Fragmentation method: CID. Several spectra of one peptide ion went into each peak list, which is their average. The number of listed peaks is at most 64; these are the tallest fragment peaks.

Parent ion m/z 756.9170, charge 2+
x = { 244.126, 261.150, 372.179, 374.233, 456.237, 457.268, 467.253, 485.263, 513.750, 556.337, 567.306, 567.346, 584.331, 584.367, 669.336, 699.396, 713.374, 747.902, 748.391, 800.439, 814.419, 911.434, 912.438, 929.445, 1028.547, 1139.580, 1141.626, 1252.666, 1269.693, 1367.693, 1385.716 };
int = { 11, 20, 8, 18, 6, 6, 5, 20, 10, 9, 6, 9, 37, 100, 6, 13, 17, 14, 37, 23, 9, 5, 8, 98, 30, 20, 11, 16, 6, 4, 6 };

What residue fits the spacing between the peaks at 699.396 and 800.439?
The spacing of 101.043 matches threonine (T), whose residue mass is 101.048.

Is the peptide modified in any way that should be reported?
No, none.

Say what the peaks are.
261.150 (y2 +NK), 374.233 (y3 +L), 584.367 (y5 +PL), 699.396 (y6 +D), 800.439 (y7 +T), 1028.547 (y9 +VE), 1141.626 (y10 +L), 1269.693 (y11 +Q), 244.126 (b2 +KD), 372.179 (b3 +Q), 485.263 (b4 +L), 584.331 (b5 +V), 713.374 (b6 +E), 814.419 (b7 +T), 929.445 (b8 +D), 513.750 (b9++ +P), 1139.580 (b10 +L), 1252.666 (b11 +L), 567.346 (y5-NH3), 1367.693 (y12-NH3), 467.253 (b4-H2O), 567.306 (b5-NH3), 911.434 (b8-H2O), 457.268 (a4), 556.337 (a5), 747.902 (prec-H2O++), 748.391 (prec-NH3++), 456.237 (DQLV internal)

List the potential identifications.
* KDQLVETDPLLNK (prob. 0.99)

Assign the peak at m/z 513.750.
m/z 513.750 is identified as b9++, representing the first 9 residues (KDQLVETDP), charge 2+.

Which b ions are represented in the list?
b2, b3, b4, b5, b6, b7, b8, b9, b10 and b11.

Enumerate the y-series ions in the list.
y2, y3, y5, y6, y7, y9, y10 and y11.